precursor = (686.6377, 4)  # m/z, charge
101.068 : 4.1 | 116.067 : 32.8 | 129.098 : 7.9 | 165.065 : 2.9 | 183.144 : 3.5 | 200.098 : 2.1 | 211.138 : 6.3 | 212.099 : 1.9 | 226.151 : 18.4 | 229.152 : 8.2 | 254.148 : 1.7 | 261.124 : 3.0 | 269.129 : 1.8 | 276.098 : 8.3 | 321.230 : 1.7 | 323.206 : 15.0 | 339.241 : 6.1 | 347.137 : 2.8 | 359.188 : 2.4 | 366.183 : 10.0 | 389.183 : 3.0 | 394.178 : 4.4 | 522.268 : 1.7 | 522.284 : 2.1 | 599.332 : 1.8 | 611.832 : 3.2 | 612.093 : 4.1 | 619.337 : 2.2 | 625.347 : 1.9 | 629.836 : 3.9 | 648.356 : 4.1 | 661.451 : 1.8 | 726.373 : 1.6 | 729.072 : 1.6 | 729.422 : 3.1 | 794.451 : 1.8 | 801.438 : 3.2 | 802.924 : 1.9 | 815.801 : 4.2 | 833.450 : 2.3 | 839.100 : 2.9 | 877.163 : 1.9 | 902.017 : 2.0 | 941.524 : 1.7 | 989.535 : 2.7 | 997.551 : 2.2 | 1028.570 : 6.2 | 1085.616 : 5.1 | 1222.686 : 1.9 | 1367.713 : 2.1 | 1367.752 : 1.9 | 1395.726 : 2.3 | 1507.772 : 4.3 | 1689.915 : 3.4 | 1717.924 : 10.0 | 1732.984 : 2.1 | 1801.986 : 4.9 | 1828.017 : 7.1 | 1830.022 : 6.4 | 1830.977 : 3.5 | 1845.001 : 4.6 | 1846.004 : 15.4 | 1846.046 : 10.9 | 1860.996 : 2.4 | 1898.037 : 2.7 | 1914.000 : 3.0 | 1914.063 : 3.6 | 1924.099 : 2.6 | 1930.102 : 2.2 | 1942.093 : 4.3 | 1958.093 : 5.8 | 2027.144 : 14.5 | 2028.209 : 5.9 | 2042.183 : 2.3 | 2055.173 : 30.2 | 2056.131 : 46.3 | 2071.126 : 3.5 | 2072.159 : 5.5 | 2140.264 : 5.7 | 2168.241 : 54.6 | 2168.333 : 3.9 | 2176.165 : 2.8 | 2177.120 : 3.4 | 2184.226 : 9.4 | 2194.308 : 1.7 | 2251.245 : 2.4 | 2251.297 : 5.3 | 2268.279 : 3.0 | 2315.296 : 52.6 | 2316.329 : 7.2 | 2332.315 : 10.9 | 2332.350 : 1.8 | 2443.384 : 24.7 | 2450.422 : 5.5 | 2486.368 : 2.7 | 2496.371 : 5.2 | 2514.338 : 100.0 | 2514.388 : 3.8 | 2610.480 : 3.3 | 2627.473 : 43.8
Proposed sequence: NDAFRLLHALQDLILPENQLEALP
ID confidence: 98%
Formula: C124H199N33O37; Calculated monoisotopic mass: 2742.4705 Da; Cleavages seen: 12 of 23; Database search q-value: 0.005; Protein: Opticin (OPTC, Q9UBM4); Residues whose order the peaks leave open: F4-R5, H8-L13, I14-P16, E17-L20
Assignments:
y1: 116.067
y2: 229.152
y17: 1914.063
y18: 2027.144
y19: 2140.264
y21: 2443.384
y22: 2514.388
y23 3+: 877.163
b6 2+: 359.188
b13: 1507.772
b16: 1830.977
b20: 2315.296
b21 2+: 1222.686
b22 3+: 839.100
y22-H2O: 2496.371
b17-H2O: 1942.093
b18-H2O: 2056.131
b18-H2O 2+: 1028.570
b19-H2O: 2184.226
b23-H2O: 2610.480
b20 iso1: 2316.329

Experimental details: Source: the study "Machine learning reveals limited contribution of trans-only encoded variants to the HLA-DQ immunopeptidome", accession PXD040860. Sample from Homo sapiens. These are peptides measured without any protease digest. Data acquired on TripleTOF 5600.